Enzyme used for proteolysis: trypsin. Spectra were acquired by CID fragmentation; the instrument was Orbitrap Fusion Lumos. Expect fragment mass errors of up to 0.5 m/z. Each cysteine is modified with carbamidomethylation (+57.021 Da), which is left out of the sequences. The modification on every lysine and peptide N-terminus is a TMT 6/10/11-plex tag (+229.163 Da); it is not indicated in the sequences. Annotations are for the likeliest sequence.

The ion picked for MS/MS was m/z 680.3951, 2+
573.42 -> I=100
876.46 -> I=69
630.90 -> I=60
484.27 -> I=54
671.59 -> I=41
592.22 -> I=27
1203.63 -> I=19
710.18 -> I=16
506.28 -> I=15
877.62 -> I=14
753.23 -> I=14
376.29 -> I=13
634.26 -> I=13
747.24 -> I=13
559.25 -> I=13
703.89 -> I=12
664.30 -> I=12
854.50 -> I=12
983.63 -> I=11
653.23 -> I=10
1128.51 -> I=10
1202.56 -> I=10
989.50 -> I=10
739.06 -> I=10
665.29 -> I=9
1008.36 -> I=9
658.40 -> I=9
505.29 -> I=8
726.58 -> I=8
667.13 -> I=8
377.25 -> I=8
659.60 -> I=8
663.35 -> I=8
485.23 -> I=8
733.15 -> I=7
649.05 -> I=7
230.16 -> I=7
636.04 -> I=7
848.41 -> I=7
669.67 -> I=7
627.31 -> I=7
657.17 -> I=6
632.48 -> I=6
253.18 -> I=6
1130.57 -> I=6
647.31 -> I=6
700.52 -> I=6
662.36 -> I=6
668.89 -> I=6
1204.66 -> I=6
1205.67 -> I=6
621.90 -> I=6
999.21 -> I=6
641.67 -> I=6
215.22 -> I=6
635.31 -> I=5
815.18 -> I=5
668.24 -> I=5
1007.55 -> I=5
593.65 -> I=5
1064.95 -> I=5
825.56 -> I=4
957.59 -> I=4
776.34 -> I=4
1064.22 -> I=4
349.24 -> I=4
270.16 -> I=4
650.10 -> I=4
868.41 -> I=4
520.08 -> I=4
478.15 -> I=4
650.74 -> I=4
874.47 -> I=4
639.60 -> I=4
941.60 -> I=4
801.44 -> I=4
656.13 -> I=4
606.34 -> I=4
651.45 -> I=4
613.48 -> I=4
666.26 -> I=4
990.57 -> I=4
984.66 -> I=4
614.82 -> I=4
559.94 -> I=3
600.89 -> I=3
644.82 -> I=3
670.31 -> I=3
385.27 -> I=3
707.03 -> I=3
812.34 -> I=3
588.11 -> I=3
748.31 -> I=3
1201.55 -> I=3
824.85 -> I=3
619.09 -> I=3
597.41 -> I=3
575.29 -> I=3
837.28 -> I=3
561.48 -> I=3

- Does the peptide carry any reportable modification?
  No, none to report.

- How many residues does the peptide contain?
  9 residues long.

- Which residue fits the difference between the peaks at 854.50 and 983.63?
  Observed 129.13, residue mass 129.04, matched to glutamate (E).

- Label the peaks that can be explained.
  y2 = 215.22, y4 = 484.27, y6 = 726.58, y7 = 854.50, y8 = 983.63, b1 = 377.25, b2 = 506.28, b3 = 634.26, b5 = 876.46, b6 = 989.50, b7^2 = 573.42, b7-NH3 = 1128.51, a1 = 349.24, a3 = 606.34, a5 = 848.41, prec-H2O^2 = 671.59, y4 isotope = 485.23, b3 isotope = 635.31, b5 isotope = 877.62, y8 isotope = 984.66, b6 isotope = 990.57

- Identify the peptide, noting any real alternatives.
  FEQLELRPV [99%]

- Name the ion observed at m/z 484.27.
  mz=484.27; ion=y4; description=the last 4 residues (LRPV), charge 1+

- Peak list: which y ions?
  y2, y4, y6, y7 and y8.

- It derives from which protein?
  Complement C4-A (C4A, P0C0L4), residues 846 to 854 (not unique: other genes encoding it, 1).